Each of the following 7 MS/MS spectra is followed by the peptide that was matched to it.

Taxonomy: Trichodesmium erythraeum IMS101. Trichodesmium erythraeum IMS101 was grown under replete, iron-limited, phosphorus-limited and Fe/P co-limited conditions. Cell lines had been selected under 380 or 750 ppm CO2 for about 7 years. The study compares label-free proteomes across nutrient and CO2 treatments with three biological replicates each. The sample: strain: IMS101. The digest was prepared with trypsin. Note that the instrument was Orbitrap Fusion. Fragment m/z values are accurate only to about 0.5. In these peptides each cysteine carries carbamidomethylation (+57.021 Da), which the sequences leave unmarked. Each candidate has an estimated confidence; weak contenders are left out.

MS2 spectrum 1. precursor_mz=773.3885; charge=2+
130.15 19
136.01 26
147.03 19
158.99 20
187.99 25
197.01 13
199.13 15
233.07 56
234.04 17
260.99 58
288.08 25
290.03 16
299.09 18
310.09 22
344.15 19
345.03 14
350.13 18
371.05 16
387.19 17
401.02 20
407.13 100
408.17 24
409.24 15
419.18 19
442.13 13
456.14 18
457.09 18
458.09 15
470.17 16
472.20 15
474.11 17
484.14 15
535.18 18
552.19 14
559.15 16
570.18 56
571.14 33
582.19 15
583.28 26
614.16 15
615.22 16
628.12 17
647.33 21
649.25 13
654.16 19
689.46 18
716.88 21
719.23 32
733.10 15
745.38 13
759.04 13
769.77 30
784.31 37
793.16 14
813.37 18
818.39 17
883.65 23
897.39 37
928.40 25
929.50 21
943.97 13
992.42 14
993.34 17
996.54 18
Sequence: METGMVITIYPYK
Confidence: 99%
Theoretical neutral mass: 1544.7619 Da; Cleavages seen: 9 of 12; Protein match: Aconitate hydratase B (Tery_0664, Q118H1); Observed mass: 1544.762 Da
Annotation:
y1: 147.03
y2: 310.09
y3: 407.13
y4: 570.18
y6: 784.31
y7: 897.39
y8: 996.54
b2: 260.99
b4: 419.18
b6: 649.25
y4-H2O: 552.19
b4-H2O: 401.02
a2: 233.07
imm Y: 136.01
y3 13C: 408.17

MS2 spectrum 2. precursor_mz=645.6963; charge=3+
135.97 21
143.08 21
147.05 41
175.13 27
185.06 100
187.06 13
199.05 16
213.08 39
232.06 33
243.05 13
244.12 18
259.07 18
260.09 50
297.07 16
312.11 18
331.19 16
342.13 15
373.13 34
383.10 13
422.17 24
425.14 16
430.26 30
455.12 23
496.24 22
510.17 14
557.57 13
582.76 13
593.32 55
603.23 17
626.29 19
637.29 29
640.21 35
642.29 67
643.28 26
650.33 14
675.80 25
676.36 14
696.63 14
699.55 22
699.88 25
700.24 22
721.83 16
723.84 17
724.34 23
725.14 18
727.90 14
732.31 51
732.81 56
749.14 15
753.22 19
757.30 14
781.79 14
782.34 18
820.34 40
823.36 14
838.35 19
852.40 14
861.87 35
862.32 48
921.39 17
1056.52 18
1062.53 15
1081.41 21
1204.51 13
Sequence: IVCVLTGHGLKDPDVAIK
Confidence: 99%
Theoretical neutral mass: 1934.0659 Da; Cleavages seen: 10 of 17; Protein match: Threonine synthase (Tery_0140, Q11A39); Observed mass: 1934.067 Da
Annotation:
y1: 147.05
y2: 260.09
y3: 331.19
y4: 430.26
y6: 642.29
y7: 757.30
y13^2: 675.80
y14^2: 732.81
y15^2: 782.34
y16^2: 861.87
b2: 213.08
b3: 373.13
b14^2: 753.22
b16^2: 838.35
a2: 185.06
a8: 852.40
y6 13C: 643.28

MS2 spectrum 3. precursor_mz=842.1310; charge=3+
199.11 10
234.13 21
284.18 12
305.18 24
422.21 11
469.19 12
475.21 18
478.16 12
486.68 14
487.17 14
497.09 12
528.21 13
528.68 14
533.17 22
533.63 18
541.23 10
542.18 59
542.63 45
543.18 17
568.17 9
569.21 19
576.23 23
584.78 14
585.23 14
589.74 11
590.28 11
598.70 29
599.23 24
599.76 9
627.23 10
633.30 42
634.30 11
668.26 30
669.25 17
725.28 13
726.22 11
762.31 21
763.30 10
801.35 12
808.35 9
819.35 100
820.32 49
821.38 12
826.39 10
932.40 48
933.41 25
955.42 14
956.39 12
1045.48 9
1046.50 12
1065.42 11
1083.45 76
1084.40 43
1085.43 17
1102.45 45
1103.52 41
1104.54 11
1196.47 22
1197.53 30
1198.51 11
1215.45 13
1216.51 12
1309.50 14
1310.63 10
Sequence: LGHNFVGTEQILLGLIGEGTGIASK
Confidence: 99%
Theoretical neutral mass: 2523.3697 Da; Cleavages seen: 19 of 24; Protein match: ATPase AAA-2 (Tery_3380, Q10Z43); Observed mass: 2523.371 Da
Annotation:
y2: 234.13
y3: 305.18
y5: 475.21
y6: 576.23
y7: 633.30
y8: 762.31
y9: 819.35
y10: 932.40
y11: 1045.48
y12: 1102.45
b4: 422.21
b5: 569.21
b6: 668.26
b7: 725.28
b8: 826.39
b9: 955.42
b9^2: 478.16
b10: 1083.45
b10^2: 542.18
b11: 1196.47
b11^2: 598.70
b12: 1309.50
y9-H2O: 801.35
b8-H2O: 808.35
b10-H2O: 1065.42
a5: 541.23
y7 13C: 634.30
b6 13C: 669.25
y8 13C: 763.30
y9 13C: 820.32
y10 13C: 933.41
b10 13C: 1084.40
b12 13C: 1310.63

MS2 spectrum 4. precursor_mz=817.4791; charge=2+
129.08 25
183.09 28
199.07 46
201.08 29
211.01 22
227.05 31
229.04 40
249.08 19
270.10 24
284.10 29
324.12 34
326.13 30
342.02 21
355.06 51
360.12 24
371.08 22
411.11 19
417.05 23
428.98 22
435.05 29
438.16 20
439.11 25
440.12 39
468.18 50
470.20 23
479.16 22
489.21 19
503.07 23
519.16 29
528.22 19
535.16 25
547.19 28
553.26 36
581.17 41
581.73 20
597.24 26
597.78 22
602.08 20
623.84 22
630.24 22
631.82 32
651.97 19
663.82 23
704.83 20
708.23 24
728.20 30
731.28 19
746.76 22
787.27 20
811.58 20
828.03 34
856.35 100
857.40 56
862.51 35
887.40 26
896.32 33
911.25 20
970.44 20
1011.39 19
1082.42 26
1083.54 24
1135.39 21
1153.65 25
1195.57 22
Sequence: NNPLLLLPQEIIEK
Confidence: 90%
Theoretical neutral mass: 1632.9451 Da; Cleavages seen: 5 of 13; Protein match: Periplasmic polyamine-binding protein of ABC transporter (Tery_2833, Q110R7); Observed mass: 1632.944 Da
Annotation:
y7: 856.35
y7^2: 428.98
y9: 1082.42
y10: 1195.57
b2: 229.04
b3: 326.13
b4: 439.11
y1-H2O: 129.08
y3-H2O: 371.08
b2-H2O: 211.01
b5-NH3: 535.16
a2: 201.08
a4: 411.11
y7 13C: 857.40

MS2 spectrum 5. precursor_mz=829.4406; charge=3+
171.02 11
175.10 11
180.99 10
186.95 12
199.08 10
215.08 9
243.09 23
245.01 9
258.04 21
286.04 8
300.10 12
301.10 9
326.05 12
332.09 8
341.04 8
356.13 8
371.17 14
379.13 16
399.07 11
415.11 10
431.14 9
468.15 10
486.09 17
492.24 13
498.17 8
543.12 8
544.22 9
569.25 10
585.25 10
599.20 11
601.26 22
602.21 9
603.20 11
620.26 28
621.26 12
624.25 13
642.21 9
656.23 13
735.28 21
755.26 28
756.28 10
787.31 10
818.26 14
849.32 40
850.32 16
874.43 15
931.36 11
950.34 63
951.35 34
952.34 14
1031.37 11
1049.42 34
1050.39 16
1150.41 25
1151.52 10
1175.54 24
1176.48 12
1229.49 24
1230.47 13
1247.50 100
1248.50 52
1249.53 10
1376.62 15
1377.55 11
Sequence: IELSGVGVTEVNLPFITATEDGPK
Confidence: 90%
Theoretical neutral mass: 2485.2952 Da; Cleavages seen: 7 of 23; Protein match: Chaperone protein DnaK (dnaK, Q10XJ2); Observed mass: 2485.300 Da
Annotation:
y8: 818.26
y9: 931.36
y11: 1175.54
b2: 243.09
b3: 356.13
b6: 599.20
b8: 755.26
y4-NH3: 399.07
a2: 215.08
b7 or b13^2: 656.23
b8 13C: 756.28
y11 13C: 1176.48

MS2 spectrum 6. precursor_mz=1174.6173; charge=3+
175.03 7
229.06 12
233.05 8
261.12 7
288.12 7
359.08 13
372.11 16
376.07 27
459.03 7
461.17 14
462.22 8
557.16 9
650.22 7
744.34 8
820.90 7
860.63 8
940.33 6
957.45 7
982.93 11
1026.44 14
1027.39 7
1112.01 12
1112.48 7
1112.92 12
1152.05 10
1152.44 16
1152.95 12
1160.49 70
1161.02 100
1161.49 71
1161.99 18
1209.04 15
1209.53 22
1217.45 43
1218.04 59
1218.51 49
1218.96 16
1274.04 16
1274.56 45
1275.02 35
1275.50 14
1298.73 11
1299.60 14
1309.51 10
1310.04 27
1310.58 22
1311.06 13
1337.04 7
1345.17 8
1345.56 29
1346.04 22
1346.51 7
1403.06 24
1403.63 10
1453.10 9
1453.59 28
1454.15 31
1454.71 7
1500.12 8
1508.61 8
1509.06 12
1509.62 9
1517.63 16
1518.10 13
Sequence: LDFIQTDAAINPGNSGGPLLNDRGEVIGINTAIR
Confidence: 99%
Theoretical neutral mass: 3520.8274 Da; Cleavages seen: 19 of 33; Protein match: Peptidase S1 and S6, chymotrypsin/Hap (Tery_3517, Q10YR7); Observed mass: 3520.830 Da
Annotation:
y1: 175.03
y2: 288.12
y3: 359.08
y7: 744.34
y12: 1298.73
y15^2: 820.90
y19^2: 982.93
y20^2: 1026.44
y22^2: 1112.01
y23^2: 1161.02
y24^2: 1218.04
y25^2: 1274.56
y26^2: 1310.04
y27^2: 1345.56
y28^2: 1403.06
y29^2: 1453.10
y30^2: 1517.63
b2: 229.06
b3: 376.07
b12: 1299.60
b22^2: 1112.92
b9-H2O: 957.45
b25-H2O^2 or b25-NH3^2: 1275.02

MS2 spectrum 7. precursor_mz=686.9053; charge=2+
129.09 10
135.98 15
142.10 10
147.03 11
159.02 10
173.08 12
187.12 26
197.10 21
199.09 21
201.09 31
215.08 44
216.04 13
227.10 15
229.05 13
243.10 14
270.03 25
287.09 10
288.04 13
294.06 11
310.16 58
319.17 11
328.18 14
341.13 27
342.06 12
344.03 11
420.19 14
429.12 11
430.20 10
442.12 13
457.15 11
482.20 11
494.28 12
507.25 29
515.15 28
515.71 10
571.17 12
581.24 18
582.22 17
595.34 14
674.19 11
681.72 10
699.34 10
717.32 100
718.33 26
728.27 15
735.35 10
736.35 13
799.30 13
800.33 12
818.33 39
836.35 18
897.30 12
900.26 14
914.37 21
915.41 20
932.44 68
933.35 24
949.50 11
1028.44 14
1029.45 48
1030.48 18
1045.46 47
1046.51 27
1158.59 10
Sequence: LTILNTPLSTTAK
Confidence: 99%
Theoretical neutral mass: 1371.7973 Da; Cleavages seen: 9 of 12; Protein match: Alpha/beta hydrolase fold (Tery_1797, Q114L8); Observed mass: 1371.796 Da
Annotation:
y1: 147.03
y3: 319.17
y4: 420.19
y5: 507.25
y7: 717.32
y8: 818.33
y9: 932.44
y10: 1045.46
y11: 1158.59
b2: 215.08
b3: 328.18
y1-H2O: 129.09
y2-NH3: 201.09
y7-H2O: 699.34
b2-H2O: 197.10
b3-H2O: 310.16
b7-H2O: 735.35
b7-NH3: 736.35
a2: 187.12
y7 13C: 718.33
y9 13C: 933.35
y10 13C: 1046.51